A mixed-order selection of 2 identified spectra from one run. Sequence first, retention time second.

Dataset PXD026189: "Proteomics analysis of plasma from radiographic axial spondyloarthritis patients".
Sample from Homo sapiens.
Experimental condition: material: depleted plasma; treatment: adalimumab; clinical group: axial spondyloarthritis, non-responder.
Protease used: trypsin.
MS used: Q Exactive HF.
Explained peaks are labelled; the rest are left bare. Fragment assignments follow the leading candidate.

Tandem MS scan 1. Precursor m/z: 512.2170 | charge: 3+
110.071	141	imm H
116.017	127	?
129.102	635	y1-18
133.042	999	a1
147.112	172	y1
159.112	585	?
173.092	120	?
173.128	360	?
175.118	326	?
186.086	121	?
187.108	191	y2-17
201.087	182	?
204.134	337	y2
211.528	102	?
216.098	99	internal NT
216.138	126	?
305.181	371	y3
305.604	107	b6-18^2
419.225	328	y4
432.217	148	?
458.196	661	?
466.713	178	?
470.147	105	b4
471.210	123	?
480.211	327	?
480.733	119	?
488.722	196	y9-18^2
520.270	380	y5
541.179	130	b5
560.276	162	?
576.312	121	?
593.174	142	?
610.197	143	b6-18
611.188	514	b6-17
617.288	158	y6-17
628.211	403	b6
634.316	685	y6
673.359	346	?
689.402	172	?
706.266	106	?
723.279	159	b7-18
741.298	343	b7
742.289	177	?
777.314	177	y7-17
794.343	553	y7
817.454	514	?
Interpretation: C(cam)N(deam)GHASLC(cam)NTNTGK
Est. probability: 95%
Elution time: 11.8 minutes

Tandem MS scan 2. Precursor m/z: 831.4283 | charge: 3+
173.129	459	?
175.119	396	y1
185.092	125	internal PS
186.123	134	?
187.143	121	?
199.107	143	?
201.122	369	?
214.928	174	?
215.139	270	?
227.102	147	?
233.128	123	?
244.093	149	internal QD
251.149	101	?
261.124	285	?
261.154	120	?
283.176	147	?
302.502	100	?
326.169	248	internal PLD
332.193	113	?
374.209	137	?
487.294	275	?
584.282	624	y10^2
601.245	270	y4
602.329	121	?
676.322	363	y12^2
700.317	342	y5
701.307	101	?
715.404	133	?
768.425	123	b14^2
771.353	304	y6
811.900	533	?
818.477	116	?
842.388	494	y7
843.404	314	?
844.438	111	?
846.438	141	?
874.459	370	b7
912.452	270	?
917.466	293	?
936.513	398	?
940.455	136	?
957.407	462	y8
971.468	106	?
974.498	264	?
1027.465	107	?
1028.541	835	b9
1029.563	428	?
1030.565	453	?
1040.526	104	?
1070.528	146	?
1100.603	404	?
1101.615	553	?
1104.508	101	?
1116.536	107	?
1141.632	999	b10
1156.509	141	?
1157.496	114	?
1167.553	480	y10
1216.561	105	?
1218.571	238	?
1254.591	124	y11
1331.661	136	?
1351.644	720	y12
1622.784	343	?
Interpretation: KLLQDEFPGIPSPLDAAVEC(cam)HR
Est. probability: 99%
Elution time: 74.0 minutes